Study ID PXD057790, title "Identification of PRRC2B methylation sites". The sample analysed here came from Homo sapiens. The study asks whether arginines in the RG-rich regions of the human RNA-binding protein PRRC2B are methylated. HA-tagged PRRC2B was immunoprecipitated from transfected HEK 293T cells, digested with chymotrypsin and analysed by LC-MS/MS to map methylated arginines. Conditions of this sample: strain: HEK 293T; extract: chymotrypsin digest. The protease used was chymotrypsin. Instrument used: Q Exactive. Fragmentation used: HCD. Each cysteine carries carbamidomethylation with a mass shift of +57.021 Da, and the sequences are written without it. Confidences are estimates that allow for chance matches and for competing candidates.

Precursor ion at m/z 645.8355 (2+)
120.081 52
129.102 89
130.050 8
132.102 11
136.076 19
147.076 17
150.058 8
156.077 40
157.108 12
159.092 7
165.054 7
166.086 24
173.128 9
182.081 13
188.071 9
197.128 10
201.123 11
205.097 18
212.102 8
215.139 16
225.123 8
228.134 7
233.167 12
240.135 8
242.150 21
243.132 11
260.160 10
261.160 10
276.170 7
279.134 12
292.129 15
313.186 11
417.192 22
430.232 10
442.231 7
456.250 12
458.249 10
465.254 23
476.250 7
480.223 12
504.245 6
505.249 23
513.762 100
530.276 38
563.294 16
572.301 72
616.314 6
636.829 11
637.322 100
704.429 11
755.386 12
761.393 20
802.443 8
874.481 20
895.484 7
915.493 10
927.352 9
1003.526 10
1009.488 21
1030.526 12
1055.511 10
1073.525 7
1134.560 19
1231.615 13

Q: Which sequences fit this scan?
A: RMELPQRDVF
Chance of being right: 99%

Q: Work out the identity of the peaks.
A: 637.32 [precursor-NH3^2+] | 513.76 [b_8^2+] | 120.08 [imm. F] | 530.28 [b_4] | 166.09 [y_1] | 505.25 [b_8-NH3^2+] | 417.19 [b_3] | 1009.49 [b_8-NH3] | 874.48 [y_7] | 761.39 [y_6] | 1134.56 [y_9] | 215.14 [EL-CO internal] | 563.29 [b_9^2+] | 755.39 [b_6] | 456.25 [b_7^2+] | 243.13 [EL internal] | 636.83 [precursor-H2O^2+] | 1003.53 [y_8] | 225.12 [EL-H2O internal]

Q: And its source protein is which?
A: Multifunctional procollagen lysine hydroxylase and glycosyltransferase LH3 (PLOD3, O60568), residues 473 to 482.

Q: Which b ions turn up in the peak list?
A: b3, b4, b6, b7, b8 and b9.

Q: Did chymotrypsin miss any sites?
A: The peptide contains none.

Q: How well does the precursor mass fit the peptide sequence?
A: Calculated m/z 645.8348 implies an error of +1.1 ppm.